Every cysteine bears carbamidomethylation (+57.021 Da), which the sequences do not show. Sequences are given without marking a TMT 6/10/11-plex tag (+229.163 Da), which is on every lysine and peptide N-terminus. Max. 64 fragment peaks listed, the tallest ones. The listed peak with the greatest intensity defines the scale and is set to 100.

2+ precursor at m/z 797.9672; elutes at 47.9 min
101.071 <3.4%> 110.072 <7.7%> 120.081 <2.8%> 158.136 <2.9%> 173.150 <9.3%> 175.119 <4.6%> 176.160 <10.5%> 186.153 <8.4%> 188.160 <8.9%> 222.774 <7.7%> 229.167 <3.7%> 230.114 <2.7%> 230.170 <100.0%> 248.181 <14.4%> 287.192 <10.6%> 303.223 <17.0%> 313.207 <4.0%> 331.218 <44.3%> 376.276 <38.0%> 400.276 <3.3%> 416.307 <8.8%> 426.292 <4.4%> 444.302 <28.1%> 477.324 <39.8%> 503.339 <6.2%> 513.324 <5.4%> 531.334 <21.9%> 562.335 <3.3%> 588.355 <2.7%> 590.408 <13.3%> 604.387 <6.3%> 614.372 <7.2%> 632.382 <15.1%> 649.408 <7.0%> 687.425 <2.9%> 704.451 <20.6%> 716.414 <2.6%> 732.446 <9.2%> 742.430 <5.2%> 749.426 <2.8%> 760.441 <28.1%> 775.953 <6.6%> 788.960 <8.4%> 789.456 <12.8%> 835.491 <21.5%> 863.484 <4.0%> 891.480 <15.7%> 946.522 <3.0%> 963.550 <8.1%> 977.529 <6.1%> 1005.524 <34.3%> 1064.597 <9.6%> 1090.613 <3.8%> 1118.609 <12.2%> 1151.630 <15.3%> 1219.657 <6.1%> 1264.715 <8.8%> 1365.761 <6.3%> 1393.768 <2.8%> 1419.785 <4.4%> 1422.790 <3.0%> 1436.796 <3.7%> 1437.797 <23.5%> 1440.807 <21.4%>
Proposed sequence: TLSTQMNITK
How sure: 0.99
Modifications: only the fixed ones
Calculated mass: 1593.9166 Da
Protein: Titin (Ttn, A2ASS6)
Residues: 34832-34841
Measured neutral mass: 1593.920 Da
Residues the ladder does not order: none
Peak labels: 101.07 = immonium Q, 230.11 = int TQ, 230.17 = whole tag, 303.22 = a1, 331.22 = b1, 376.28 = y1, 416.31 = a2, 426.29 = b2-H2O, 444.30 = b2, 477.32 = y2, 503.34 = a3, 513.32 = b3-H2O, 531.33 = b3, 590.41 = y3, 604.39 = a4, 614.37 = b4-H2O, 632.38 = b4, 687.43 = y4-NH3, 704.45 = y4, 732.45 = a5, 742.43 = b5-H2O, 760.44 = b5, 788.96 = parent-H2O^2+, 789.46 = parent-NH3^2+, 835.49 = y5, 863.48 = a6, 891.48 = b6, 946.52 = y6-NH3, 963.55 = y6, 977.53 = a7, 1005.52 = b7, 1064.60 = y7, 1090.61 = a8, 1118.61 = b8, 1151.63 = y8, 1219.66 = b9, 1264.72 = y9

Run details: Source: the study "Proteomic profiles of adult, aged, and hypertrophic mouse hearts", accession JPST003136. In terms of species, the sample is from Mus musculus. Recorded for this sample: strain: C57BL/6J; material: heart left ventricle. Digestion was done with trypsin. Acquisition details: instrument Q Exactive, fragmentation HCD.